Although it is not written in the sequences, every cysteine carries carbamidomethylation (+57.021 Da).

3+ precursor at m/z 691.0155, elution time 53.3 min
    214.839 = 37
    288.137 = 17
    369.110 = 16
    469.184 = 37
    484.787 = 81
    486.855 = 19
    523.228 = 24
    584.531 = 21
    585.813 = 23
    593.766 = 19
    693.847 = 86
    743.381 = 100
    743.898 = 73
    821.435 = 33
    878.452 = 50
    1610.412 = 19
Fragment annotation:
484.787: y8^2+
585.813: y10^2+
693.847: y12^2+
743.381: y13^2+
821.435: y15^2+
878.452: y16^2+
469.184: b4-18
288.137: a2
Rank 1: EWNGVVSESDSPVK[Lactyl]RPGR
How sure: very low
Competing matches: none in contention

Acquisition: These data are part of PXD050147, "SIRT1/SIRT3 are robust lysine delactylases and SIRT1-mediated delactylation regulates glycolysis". Material from Homo sapiens was analysed. Sample conditions: strain: HepG2; material: cells; health: hepatoblastoma; genotype: SIRT1 knockout; extract: lysine lactylation peptide enrichment (pan anti-Kla). Proteolytic enzyme: trypsin. Instrument and fragmentation method: Q Exactive HF, HCD.